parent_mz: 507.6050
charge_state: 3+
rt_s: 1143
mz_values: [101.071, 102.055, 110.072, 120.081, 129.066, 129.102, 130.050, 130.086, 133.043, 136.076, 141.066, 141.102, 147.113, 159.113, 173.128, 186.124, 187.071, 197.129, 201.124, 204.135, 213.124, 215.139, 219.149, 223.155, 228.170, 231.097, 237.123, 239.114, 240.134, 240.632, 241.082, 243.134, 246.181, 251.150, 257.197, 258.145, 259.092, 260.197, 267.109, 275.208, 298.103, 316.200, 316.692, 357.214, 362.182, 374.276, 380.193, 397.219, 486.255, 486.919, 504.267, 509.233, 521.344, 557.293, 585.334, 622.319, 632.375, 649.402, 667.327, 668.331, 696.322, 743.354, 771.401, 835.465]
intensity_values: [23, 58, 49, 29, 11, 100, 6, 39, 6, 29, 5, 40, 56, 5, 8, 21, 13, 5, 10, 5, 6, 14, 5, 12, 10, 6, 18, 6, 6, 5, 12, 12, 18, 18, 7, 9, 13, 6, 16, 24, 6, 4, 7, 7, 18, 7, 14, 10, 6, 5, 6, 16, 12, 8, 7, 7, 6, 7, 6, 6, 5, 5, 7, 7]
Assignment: [Carbamidomethyl]-KLEEEGEQFVKK
Confidence in the match: tentative
Next best: K[Carbamidomethyl]LEEEGEQFVKK, speculative
Protein match: Sterol carrier protein 2 (Scp2, P32020)
Location: 443-454
Measured neutral mass: 1519.793 Da
Fragment matches (best match):
Imm-Q	101.07
Imm-E	102.06
Imm-F	120.08
y1-H2O	129.10
y1-NH3	130.09
b2-H2O++	141.10
y1	147.11
b1	186.12
y2-H2O	257.20
y2	275.21
y5-NH3++	316.69
y3	374.28
y4	521.34
b4	557.29
y5-NH3	632.38
y5	649.40
b6	743.35
y7	835.47

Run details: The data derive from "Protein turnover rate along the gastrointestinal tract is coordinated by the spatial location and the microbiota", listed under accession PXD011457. The sample material stems from Mus musculus. Proteins were subjected to digestion with trypsin. The peptide ions were fragmented by HCD.